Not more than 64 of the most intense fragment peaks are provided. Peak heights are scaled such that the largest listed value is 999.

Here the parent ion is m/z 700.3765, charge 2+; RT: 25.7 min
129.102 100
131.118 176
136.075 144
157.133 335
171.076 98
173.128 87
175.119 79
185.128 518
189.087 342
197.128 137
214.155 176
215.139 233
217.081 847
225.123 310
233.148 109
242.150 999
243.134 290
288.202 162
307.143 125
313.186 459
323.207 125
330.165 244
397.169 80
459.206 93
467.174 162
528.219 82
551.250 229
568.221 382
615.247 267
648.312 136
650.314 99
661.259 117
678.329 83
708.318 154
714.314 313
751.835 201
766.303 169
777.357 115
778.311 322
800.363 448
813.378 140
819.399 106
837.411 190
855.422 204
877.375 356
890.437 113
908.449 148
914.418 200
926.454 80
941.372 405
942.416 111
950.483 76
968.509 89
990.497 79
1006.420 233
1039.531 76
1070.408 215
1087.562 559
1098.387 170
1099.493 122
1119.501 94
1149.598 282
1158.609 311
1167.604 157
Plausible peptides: {"IQAPPKSPSSSSLT": "likely, 75%"}
Neutral mass: 1398.738 Da
Assigned peaks: 214.16 is a(2) | 215.14 is y(2)-18 | 225.12 is b(2)-17 | 233.15 is y(2) | 242.15 is b(2) | 313.19 is b(3) | 323.21 is int PPK | 678.33 is y(7) | 990.50 is y(10) | 1087.56 is y(11) | 1149.60 is b(12)-18 | 1158.61 is y(12) | 1167.60 is b(12)

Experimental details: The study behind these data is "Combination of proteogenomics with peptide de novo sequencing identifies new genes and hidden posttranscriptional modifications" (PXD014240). Source organism: Sordaria macrospora. Sample details: strain: R19027 (wild type); genotype: wild type; genome: PRJNA391581; material: mycelium; time: 7 days; medium: BMM liquid medium; method: trypsin digestion, pH 8. Protein cleavage by trypsin.